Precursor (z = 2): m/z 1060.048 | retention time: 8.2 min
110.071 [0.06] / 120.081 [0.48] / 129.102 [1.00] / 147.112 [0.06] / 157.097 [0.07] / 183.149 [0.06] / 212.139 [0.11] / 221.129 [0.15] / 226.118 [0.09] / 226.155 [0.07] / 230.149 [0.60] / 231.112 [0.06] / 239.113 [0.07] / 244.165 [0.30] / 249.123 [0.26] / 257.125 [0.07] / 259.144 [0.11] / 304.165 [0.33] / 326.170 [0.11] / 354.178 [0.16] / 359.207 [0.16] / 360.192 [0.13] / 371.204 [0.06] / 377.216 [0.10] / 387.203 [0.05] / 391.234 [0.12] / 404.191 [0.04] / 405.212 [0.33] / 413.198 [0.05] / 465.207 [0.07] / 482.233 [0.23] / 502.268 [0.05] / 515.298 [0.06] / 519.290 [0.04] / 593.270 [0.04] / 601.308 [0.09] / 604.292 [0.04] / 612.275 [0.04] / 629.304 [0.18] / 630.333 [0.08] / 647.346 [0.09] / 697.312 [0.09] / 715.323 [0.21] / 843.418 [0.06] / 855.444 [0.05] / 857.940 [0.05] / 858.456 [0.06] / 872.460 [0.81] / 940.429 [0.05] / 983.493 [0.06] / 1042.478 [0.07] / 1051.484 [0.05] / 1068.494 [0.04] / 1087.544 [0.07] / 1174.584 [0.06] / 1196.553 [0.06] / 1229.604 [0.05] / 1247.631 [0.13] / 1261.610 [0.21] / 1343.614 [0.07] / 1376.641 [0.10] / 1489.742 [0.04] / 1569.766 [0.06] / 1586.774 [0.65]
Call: GVFTKPIDSSSQPQQQFPK
Reliability: very strong
Modified residues: none | Formula: C95H147N25O30 | Calculated monoisotopic mass: 2118.0746 Da | Bond coverage: 15 of 18 | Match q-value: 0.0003 | Observed mass: 2118.081 Da | Order taken from the database: G1-V2, S11-Q12, P13-Q14
What each peak is: 120.081: immonium F, 129.102: a2, 147.112: y1, 157.097: b2, 212.139: TK-H2O internal, 221.129: FT-CO internal, 226.118: QP internal, 226.155: y2-H2O, 230.149: TK internal, 231.112: FT-H2O internal, 244.165: y2, 249.123: FT internal, 257.125: QQ internal, 304.165: b3, 326.170: PID internal, 354.178: QPQ internal, 377.216: a4, 387.203: b4-H2O, 391.234: y3, 404.191: QQF internal, 405.212: b4, 482.233: QPQQ internal, 502.268: y4-NH3, 515.298: b5-H2O, 519.290: y4, 629.304: PQQQF internal, 647.346: y5, 855.444: y7-NH3, 857.940: y15++, 872.460: y7, 983.493: y8-NH3, 1087.544: y9, 1174.584: y10, 1229.604: b12-H2O, 1247.631: b12, 1261.610: y11, 1376.641: y12, 1489.742: y13, 1569.766: y14-NH3, 1586.774: y14

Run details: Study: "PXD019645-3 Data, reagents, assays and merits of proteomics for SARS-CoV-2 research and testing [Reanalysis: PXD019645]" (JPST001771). Sample conditions: material: cells. Proteolytic enzyme: trypsin. The instrument used was Orbitrap Fusion Lumos.